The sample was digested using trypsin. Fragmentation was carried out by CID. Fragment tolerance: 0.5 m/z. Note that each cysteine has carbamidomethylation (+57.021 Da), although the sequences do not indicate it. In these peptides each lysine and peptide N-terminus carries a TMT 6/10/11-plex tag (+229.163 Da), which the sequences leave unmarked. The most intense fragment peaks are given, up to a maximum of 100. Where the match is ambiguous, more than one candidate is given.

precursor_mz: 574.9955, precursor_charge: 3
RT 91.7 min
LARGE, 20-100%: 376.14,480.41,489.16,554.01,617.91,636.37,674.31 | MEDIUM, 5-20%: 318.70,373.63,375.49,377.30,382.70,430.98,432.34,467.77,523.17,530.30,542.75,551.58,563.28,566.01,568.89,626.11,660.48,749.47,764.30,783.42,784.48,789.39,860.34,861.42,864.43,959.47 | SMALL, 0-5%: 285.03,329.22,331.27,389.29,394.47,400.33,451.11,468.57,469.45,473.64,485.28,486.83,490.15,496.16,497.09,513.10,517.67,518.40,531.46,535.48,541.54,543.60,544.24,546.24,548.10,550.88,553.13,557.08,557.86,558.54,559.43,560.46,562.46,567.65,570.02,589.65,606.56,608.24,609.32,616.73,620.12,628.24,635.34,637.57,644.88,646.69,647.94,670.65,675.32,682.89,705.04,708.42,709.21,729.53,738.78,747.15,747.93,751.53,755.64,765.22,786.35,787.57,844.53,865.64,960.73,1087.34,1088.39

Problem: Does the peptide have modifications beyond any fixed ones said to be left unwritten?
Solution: Reportable modification: yes; oxidation on M9.

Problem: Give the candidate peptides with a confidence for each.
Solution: TVETEAVQM[Oxidation]LK - very strong, 99%

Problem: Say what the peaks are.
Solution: 376.14 = y1+, 489.16 = y2+, 636.37 = y3+, 764.30 = y4+, 382.70 = y4++, 331.27 = b1+, 660.48 = b4+, 789.39 = b5+, 860.34 = b6+, 430.98 = b6++, 959.47 = b7+, 480.41 = b7++, 617.91 = b9++, 674.31 = b10++, 523.17 = y7-H2O++, 568.89 = precursor-H2O+++, 377.30 = y1+ 13C, 490.15 = y2+ 13C, 637.57 = y3+ 13C, 765.22 = y4+ 13C, 861.42 = b6+ 13C

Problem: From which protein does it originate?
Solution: Serine/threonine-protein phosphatase 2A 56 kDa regulatory subunit delta isoform (PPP2R5D, Q14738, Homo sapiens), residues 550 to 560; the same sequence is also encoded elsewhere (other genes: 1).

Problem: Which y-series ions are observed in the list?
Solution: y1, y2, y3 and y4.

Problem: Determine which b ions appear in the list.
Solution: b1, b4, b5, b6, b7, b9 and b10.

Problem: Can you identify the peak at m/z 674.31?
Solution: The ion at m/z 674.31 is b10++, corresponding to the first 10 residues (TVETEAVQML), charge 2+.